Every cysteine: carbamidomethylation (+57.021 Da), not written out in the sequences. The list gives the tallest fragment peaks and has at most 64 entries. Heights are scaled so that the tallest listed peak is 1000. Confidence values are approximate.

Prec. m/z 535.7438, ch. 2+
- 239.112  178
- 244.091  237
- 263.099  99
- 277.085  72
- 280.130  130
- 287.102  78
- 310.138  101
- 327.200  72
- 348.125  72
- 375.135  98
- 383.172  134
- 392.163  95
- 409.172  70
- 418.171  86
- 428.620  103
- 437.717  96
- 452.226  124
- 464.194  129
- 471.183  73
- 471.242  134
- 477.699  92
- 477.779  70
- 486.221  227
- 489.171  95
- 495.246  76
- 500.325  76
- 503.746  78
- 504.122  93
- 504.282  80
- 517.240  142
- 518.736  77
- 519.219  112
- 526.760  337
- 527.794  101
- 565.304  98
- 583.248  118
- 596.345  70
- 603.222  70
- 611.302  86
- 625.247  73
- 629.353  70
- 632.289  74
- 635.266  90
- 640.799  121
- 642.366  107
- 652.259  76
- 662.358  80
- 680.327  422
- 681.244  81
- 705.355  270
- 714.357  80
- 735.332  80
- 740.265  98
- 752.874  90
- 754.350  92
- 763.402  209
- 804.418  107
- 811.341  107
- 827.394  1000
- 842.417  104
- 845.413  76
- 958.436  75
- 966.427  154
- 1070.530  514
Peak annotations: y4 = 452.226 | y5 = 565.304 | y6 = 680.327 | y7 = 827.394 | b2 = 244.091 | y7-CH4SO = 763.402 | b4-NH3 = 489.171 | prec-CH4SO++ = 503.746
Proposed peptide: NEFDIM(+15.99)ASK, 0.99
Error: -1.8 ppm; Matched intensity: 27%; From protein: Glucosidase 2 subunit beta (GTB1, Q04924); Residues: 151-159; Organism: Saccharomyces cerevisiae; Order not fixed by the main ion series: N1-E2, M6-K9

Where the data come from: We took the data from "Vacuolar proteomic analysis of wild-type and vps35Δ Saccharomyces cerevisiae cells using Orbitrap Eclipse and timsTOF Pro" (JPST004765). Organism(s): Saccharomyces cerevisiae. Proteolysis was carried out with trypsin.